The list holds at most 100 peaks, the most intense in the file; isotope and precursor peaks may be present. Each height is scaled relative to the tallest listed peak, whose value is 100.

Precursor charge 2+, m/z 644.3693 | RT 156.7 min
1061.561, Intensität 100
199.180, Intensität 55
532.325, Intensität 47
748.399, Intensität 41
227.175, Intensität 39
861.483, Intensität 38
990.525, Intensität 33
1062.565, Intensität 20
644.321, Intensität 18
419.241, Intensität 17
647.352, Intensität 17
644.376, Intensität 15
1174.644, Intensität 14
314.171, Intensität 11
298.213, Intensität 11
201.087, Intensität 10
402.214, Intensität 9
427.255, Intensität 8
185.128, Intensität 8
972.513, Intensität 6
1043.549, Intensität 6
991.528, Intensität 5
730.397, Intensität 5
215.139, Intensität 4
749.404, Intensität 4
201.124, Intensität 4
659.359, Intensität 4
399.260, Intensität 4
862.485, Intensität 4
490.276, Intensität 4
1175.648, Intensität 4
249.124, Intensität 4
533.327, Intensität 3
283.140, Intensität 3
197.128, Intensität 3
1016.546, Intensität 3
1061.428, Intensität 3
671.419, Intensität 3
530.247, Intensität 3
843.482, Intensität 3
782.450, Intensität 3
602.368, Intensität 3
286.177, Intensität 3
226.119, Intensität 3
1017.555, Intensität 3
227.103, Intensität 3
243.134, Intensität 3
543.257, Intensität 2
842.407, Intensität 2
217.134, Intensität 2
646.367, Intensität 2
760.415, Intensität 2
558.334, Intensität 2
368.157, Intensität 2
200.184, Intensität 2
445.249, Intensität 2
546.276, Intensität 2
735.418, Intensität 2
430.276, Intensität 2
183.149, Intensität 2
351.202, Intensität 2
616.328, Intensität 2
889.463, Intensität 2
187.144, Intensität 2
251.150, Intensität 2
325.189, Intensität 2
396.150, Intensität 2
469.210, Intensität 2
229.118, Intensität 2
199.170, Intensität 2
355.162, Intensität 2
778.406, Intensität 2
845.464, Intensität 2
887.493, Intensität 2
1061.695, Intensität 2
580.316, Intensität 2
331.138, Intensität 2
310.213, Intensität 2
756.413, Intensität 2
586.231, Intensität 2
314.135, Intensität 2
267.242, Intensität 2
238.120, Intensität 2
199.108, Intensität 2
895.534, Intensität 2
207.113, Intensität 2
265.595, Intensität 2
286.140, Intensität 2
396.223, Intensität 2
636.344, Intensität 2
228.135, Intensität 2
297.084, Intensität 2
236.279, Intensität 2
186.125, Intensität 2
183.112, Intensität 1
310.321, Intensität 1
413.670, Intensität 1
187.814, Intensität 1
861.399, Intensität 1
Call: ILAELTDLPFR
Assignment confidence: 0.99
Formula: C60H98N14O17 | Calculated mass: 1286.7234 Da | Mass error: +0.5 ppm | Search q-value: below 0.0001 | Neutral mass: 1286.724 Da | Order not shown by the fragments: P9-R11
Assigned peaks:
185.128,internal LA
187.144,internal LT-CO
197.128,internal LT-H2O
199.180,a2
200.184,a2 isotope
201.087,internal AE
201.124,internal DL-CO
215.139,internal LT
227.175,b2
229.118,internal DL
243.134,internal EL
298.213,b3
314.171,internal LAE
399.260,a4
402.214,y3-NH3
419.241,y3
427.255,b4
532.325,y4
533.327,y4 isotope
647.352,y5
748.399,y6
749.404,y6 isotope
756.413,b7
861.483,y7
862.485,y7 isotope
972.513,y8-H2O
990.525,y8
991.528,y8 isotope
1043.549,y9-H2O
1061.561,y9
1062.565,y9 isotope
1174.644,y10
1175.648,y10 isotope

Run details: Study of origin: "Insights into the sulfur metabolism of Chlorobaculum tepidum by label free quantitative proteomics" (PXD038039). The sample was taken from Chlorobaculum tepidum TLS. Sample conditions: material: whole cell lysate; time: 20 hours post incubation. Enzymatic digestion was performed using trypsin. Fragmentation | HCD.